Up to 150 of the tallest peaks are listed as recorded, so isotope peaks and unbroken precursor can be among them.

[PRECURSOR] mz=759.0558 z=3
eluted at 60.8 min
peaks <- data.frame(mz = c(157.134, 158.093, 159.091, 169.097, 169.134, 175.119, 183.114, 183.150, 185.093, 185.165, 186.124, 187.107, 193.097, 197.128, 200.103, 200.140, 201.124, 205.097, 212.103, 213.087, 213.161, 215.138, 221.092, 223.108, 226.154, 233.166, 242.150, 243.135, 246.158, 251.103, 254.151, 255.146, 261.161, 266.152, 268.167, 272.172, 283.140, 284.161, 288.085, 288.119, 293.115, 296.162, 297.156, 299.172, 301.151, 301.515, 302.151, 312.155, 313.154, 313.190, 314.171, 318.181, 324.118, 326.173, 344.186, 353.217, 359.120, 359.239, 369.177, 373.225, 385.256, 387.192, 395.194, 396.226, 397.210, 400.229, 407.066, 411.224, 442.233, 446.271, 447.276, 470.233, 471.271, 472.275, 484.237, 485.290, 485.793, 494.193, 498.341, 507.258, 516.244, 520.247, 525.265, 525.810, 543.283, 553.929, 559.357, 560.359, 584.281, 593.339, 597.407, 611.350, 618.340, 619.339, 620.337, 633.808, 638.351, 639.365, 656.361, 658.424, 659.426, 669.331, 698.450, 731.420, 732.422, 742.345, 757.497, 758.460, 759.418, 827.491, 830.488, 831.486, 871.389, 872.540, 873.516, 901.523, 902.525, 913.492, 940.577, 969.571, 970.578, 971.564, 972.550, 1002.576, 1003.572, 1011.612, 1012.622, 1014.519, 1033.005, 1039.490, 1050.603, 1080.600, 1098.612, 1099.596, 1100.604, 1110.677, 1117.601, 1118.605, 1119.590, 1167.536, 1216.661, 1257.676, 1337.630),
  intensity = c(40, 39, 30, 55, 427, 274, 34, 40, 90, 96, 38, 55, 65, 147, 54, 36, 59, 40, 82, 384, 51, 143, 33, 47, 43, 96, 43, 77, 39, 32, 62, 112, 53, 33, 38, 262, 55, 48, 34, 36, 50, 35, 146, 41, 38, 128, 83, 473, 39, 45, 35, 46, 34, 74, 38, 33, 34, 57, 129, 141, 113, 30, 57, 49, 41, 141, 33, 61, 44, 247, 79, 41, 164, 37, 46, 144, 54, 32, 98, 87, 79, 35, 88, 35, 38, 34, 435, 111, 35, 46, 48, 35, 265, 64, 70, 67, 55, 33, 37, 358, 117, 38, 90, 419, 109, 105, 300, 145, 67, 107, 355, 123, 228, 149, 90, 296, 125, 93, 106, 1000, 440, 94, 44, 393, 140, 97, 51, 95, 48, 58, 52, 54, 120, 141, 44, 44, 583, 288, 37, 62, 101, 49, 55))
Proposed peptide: ELAQTIADDGYEPDVVLSIAR
Confidence: 99%
PTMs: none
Molecular formula: C99H159N25O36
Intensity explained: 31%
Bond coverage: 13 of 20
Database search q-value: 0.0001
Protein: Phosphoribosyltransferase (OGH68_19510, A0ABY6I8W2)
Protein's organism: Streptomyces peucetius
Precursor neutral mass: 2274.146 Da
Residues the ladder does not order: E1-L2, A7-Y11, P13-V15
Peak annotations: 175.119 -> y1, 246.158 -> y2, 359.239 -> y3, 446.271 -> y4, 559.357 -> y5, 658.424 -> y6, 969.571 -> y9, 485.290 -> y9^2, 1098.612 -> y10, 243.135 -> b2, 314.171 -> b3, 442.233 -> b4, 543.283 -> b5, 656.361 -> b6, 158.093 -> y1-NH3, 1080.600 -> y10-H2O, 296.162 -> b3-H2O, 525.265 -> b5-H2O, 638.351 -> b6-H2O, 215.138 -> a2, 283.140 -> int(AQT-H2O), 288.085 -> int(DDG), 301.151 -> int(AQT), 312.155 -> int(PDV), 313.190 -> int(LAQ), 359.120 -> int(ADDG), 411.224 -> int(PDVV), 447.276 -> y4 iso1, 485.793 -> y9^2 iso1, 560.359 -> y5 iso1, 659.426 -> y6 iso1, 970.578 -> y9 iso1
Further peaks fit a co-eluting peptide: FGPVDTAVLFAGAPR (2+, m/z 759.41): 205.097 -> b2, 272.172 -> y2, 302.151 -> b3, 400.229 -> y4, 471.271 -> y5, 516.244 -> b5, 618.340 -> y6, 731.420 -> y7, 830.488 -> y8, 901.523 -> y9, 1002.576 -> y10, 1117.601 -> y11

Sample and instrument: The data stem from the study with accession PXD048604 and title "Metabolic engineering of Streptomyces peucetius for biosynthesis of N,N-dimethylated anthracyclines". The material is from Streptomyces peucetius subsp. caesius. The digestion used trypsin. Acquisition details: instrument Q Exactive HF, fragmentation HCD.